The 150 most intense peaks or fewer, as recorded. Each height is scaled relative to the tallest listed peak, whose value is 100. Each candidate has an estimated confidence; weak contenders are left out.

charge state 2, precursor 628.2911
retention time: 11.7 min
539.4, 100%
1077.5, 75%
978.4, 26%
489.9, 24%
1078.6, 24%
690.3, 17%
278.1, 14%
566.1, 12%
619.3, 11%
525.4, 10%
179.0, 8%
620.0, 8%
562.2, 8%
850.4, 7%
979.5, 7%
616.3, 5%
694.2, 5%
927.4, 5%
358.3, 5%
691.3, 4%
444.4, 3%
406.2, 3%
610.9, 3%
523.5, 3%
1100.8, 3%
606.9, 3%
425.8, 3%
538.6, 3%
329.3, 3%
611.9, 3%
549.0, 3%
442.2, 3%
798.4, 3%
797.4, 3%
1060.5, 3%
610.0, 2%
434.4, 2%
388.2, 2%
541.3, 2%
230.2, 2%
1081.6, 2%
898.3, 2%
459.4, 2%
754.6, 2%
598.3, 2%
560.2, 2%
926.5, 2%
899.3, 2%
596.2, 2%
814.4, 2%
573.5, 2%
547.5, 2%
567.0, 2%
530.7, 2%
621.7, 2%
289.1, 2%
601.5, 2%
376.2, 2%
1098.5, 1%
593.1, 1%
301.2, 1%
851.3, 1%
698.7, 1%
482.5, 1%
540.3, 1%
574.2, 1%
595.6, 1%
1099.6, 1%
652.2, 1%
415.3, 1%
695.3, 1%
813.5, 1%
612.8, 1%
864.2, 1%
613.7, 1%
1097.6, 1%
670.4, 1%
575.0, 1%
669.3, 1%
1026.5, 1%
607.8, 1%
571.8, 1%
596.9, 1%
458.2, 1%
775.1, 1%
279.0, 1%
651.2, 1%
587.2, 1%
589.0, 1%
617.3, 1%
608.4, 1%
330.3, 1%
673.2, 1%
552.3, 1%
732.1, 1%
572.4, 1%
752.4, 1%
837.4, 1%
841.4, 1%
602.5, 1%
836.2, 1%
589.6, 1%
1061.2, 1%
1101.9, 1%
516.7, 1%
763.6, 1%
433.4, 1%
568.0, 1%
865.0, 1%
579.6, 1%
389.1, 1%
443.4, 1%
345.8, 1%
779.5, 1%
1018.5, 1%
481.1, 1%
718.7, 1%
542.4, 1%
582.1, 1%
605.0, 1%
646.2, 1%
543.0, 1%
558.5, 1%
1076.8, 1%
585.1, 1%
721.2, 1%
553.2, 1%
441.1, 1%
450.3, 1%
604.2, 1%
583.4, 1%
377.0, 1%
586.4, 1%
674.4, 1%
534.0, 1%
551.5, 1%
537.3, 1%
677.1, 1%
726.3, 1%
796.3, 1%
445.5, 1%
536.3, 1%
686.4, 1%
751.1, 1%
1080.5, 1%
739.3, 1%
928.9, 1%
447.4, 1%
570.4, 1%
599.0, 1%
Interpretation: (tmt)-QGFQC(cam)QVC(cam) [0.99]
PTMs: a TMT 6/10/11-plex tag on the N-terminus, carbamidomethylation on C5 and carbamidomethylation on C8; Calculated mass: 1254.5688 Da; Precursor error: -0.9 ppm; Matched intensity: 44%; Bonds covered: 6 of 7; Precursor neutral mass: 1254.568 Da; Specificity: one end was not made by the enzyme
Peaks accounted for:
y1: 179.0
y2: 278.1
b1: 358.3
y3-H2O: 388.2
y3-H2O+i: 389.1
y3: 406.2
b3: 562.2
y4: 566.1
y4+i: 567.0
p-H2O(2+): 619.3
b4: 690.3
b4+i: 691.3
y5: 694.2
y5+i: 695.3
b5: 850.4
b5+i: 851.3
y7: 898.3
b6: 978.4
b6+i: 979.5
b7-NH3: 1060.5
b7: 1077.5
b7+i: 1078.6

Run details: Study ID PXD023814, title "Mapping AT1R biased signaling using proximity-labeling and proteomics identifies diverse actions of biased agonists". The sample under study is from Homo sapiens. Doxycycline-induced AT1R-APEX cells, biotin-phenol/H2O2 labeling, TCA precipitation, streptavidin enrichment, LysC/trypsin on-bead digestion, SL-TMT labeling and pooling, Sep-Pak C18; Orbitrap Fusion / Fusion Lumos LC-MS/MS. Conditions of this sample: material: cells (streptavidin-enriched proximity-labeled proteins); genotype: doxycycline-inducible AT1R-APEX overexpression; extract: biotin-streptavidin enrichment; method: TMT multiplexed labeling, Orbitrap. Digestion protease: trypsin. Fragmentation by CID. Fragment masses are of low resolution, good to about 0.5 m/z.